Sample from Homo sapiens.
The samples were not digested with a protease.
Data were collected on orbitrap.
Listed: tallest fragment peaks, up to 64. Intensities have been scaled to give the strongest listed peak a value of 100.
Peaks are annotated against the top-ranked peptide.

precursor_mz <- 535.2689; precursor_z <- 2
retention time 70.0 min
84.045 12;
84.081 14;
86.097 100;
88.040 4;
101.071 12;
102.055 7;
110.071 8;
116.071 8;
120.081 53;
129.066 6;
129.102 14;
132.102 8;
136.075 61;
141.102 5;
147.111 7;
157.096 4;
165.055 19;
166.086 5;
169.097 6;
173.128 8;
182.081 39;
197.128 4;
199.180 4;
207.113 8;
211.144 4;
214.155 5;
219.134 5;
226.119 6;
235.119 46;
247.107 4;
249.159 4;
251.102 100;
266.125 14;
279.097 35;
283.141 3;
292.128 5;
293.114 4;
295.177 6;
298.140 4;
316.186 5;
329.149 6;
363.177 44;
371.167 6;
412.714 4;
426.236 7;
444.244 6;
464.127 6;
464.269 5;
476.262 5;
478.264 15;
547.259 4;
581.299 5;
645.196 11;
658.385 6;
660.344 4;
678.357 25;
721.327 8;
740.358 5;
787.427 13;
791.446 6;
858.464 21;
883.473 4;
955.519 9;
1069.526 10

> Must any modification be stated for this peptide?
No modifications to list.

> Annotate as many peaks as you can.
84.045 [immonium Q-17] | 86.097 [immonium L/I] | 88.040 [a1] | 101.071 [immonium Q] | 110.071 [immonium H] | 132.102 [y1] | 136.075 [immonium Y] | 211.144 [internal LP] | 219.134 [y2] | 226.119 [internal QP] | 235.119 [internal PH] | 251.102 [a2] | 266.125 [internal HQ] | 279.097 [b2] | 316.186 [y3] | 363.177 [internal PHQ] | 426.236 [y4-18] | 444.244 [y4] | 476.262 [internal LPHQ] | 547.259 [internal PHQPS] | 581.299 [y5] | 660.344 [y6-18] | 678.357 [y6] | 791.446 [y7] | 1069.526 [prec]

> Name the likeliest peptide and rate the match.
1. DYLPHQPSL, firm

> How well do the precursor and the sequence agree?
The theoretical m/z is 535.2693, which gives an error of -0.7 ppm.

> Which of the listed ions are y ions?
y1, y2, y3, y4, y5, y6 and y7.

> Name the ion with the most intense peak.
m/z: 251.102 | Ion: a2 | Description: the first 2 residues (DY), charge 1+, minus CO